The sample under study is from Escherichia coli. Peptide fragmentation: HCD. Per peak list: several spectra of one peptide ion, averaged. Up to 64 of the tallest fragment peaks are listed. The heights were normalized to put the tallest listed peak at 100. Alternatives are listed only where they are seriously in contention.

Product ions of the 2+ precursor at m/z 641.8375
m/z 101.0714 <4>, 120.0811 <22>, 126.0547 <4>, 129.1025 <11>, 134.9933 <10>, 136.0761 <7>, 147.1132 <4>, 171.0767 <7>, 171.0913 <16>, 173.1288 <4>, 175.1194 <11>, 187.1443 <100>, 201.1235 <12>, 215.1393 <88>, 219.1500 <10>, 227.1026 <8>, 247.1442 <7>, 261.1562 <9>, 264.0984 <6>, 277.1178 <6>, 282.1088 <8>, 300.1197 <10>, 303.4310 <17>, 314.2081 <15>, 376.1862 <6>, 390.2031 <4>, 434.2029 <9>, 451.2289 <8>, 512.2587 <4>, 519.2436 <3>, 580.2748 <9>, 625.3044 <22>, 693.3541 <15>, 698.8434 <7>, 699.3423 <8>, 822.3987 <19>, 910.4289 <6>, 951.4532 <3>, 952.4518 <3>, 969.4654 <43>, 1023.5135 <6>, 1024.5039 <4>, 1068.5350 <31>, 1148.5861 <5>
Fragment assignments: {"147.1132": "y1", "261.1562": "y2", "451.2289": "y3", "580.2748": "y4", "693.3541": "y5", "822.3987": "y6", "969.4654": "y7", "1068.5350": "y8", "215.1393": "b2", "314.2081": "b3", "129.1025": "y1-H2O", "434.2029": "y3-NH3", "951.4532": "y7-H2O", "952.4518": "y7-NH3", "187.1443": "a2", "219.1500": "internal-VF-CO", "247.1442": "internal-VF", "277.1178": "internal-FE", "376.1862": "internal-VFE", "390.2031": "internal-FEL", "519.2436": "internal-FELE", "120.0811": "Imm-F"}
Proposed sequence: TLVFELEW(kyn)NK, very high
Calculated mass: 1281.6605 Da
Stretches of unproven order: T1-L2